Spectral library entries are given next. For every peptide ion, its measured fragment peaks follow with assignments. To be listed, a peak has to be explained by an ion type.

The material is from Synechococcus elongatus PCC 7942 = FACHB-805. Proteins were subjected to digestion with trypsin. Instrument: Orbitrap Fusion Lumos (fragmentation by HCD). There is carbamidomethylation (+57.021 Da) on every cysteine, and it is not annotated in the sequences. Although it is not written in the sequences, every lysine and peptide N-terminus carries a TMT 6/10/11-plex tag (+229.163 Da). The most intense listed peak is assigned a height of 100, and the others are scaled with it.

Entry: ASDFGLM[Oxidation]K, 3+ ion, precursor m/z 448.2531
[503.266, 100.00] <b3>
[707.355, 89.26] <b5>
[120.081, 72.00] <imm F>
[459.313, 67.94] <y2-CH4SO>
[376.276, 52.87] <y1>
[230.171, 48.15] <intact tag>
[523.312, 42.36] <y2>
[650.334, 24.31] <b4>
[230.160, 22.71] <y2-CH4SO^2>
[301.208, 16.62] <b1>
[143.118, 15.26] <GL-CO internal>
[629.418, 9.27] <y4-CH4SO>
[679.358, 9.16] <a5>
[273.213, 7.76] <a1>
[622.340, 5.87] <a4>
[388.240, 5.63] <b2>
[286.702, 5.02] <y3-CH4SO^2>
[572.395, 4.85] <y3-CH4SO>
[820.435, 4.60] <b6>
[262.160, 3.72] <y2^2>
[171.113, 3.69] <GL internal>
[693.420, 3.64] <y4>
[792.441, 3.46] <a6>
[636.394, 3.42] <y3>
[253.646, 3.23] <y2-NH3^2>
[318.700, 2.47] <y3^2>
Estimated probability: 99%

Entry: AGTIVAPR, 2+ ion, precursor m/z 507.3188
[255.145, 100.00] <y2-NH3>
[572.361, 98.78] <b4>
[671.429, 67.29] <b5>
[742.467, 61.42] <b6>
[230.171, 51.29] <intact tag>
[459.277, 45.60] <b3>
[175.119, 40.01] <y1>
[272.172, 29.49] <y2>
[713.430, 29.06] <y7>
[326.182, 23.69] <y3-NH3>
[301.208, 19.67] <b1>
[544.367, 16.40] <a4>
[273.213, 15.22] <a1>
[643.435, 12.46] <a5>
[158.093, 10.52] <y1-NH3>
[343.211, 9.82] <y3>
[112.087, 9.77] <imm R-NH3>
[442.278, 8.59] <y4>
[358.229, 8.25] <b2>
[656.411, 7.88] <y6>
[498.314, 7.02] <precursor-H2O^2>
[555.360, 6.86] <y5>
[431.282, 6.50] <a3>
[441.268, 3.80] <b3-H2O>
[554.354, 3.41] <b4-H2O>
[169.097, 2.78] <AP internal>
Estimated probability: 99%